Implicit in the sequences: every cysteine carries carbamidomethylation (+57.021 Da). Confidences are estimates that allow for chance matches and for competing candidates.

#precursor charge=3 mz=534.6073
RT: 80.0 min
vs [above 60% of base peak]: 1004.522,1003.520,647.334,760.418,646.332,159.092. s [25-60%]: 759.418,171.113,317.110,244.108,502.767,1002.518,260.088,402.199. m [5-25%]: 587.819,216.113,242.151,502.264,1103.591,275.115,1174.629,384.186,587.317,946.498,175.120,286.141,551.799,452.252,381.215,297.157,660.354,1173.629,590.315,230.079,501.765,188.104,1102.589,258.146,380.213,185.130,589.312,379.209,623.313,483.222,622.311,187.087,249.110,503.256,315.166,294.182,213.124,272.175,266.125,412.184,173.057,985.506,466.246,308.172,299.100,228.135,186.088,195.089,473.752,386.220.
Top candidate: SGDGIAVGWLGHASFK
Estimated confidence: 0.99
Formula: C73H108N20O21 | Calculated monoisotopic mass: 1600.7998 Da | Cleavages seen: 9 of 15 | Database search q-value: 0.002 | Protein's organism: Chlamydomonas reinhardtii | Precursor neutral mass: 1600.800 Da | Cleavage: one end was not made by the enzyme
Labelled peaks: imm W 159.092 | internal AVG 228.135 | internal GDG 230.079 | internal GIA 242.151 | b3 260.088 | internal GHA 266.125 | internal DGI 286.141 | y2 294.182 | b4-H2O 299.100 | internal LGH 308.172 | b4 317.110 | internal LGHA 379.209 | y7++ 380.213 | y3 381.215 | b5-H2O 412.184 | y4 452.252 | b6-H2O 483.222 | y9++ 501.765 | y5 589.312 | y6 646.332 | y7 759.418 | y9 1002.518

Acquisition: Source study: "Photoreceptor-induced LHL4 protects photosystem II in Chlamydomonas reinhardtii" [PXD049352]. The sample material stems from Chlamydomonas reinhardtii. The study examines how the LHC-like protein LHL4, induced by UV-B and blue light photoreceptor signalling in Chlamydomonas reinhardtii, protects photosystem II under light stress. Crosslinking mass spectrometry was applied to LHL4-containing blue native gel bands from thylakoids to map its interaction with monomeric photosystem II core complexes. Proteolysis: trypsin. The spectra were recorded on Orbitrap Exploris 480.